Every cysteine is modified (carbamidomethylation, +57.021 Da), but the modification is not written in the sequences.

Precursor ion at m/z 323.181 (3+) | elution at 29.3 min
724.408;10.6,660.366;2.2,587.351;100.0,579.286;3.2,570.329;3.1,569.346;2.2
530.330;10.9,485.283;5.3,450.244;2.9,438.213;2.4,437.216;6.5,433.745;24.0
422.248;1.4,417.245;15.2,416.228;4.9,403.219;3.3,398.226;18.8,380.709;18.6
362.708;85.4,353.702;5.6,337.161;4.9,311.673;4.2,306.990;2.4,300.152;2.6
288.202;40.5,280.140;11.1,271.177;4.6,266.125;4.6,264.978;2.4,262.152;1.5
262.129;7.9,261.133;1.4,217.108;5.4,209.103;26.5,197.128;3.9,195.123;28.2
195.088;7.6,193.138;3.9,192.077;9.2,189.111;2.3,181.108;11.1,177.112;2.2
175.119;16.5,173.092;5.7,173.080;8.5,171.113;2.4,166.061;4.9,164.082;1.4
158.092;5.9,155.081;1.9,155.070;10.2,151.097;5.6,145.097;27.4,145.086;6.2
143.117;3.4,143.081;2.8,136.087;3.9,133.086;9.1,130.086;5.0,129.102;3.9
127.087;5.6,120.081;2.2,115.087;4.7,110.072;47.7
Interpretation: TAAHGLELR, high
Mods: none; Chemical formula: C41H70N14O13; Theoretical neutral mass: 966.5247 Da; Explained intensity: 73%; Backbone bonds with an ion: 8 of 8; Source protein: Asparagine synthetase [glutamine-hydrolyzing] (ASNS, P08243)
Ions assigned: 587.35: y5, 362.71: y6(2+), 110.07: Imm-H, 288.20: y2, 145.10: a2, 209.10: internal AH, 433.75: y8(2+), 398.23: y7(2+), 175.12: y1, 417.25: y3, 181.11: internal AH-CO, 280.14: internal AAH, 530.33: y4, 724.41: y6, 195.09: internal HG, 437.22: internal HGLE, 158.09: y1-NH3, 173.09: b2, 353.70: y6-H2O(2+), 337.16: internal AAHG, 115.09: internal AA-CO, 271.18: y2-NH3, 266.13: internal AHG, 143.12: internal GL-CO, 570.33: y5-NH3, 143.08: internal AA, 171.11: internal GL, 438.21: b5, 155.08: b2-H2O

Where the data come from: Derived from Homo sapiens. Fragmentation type: HCD.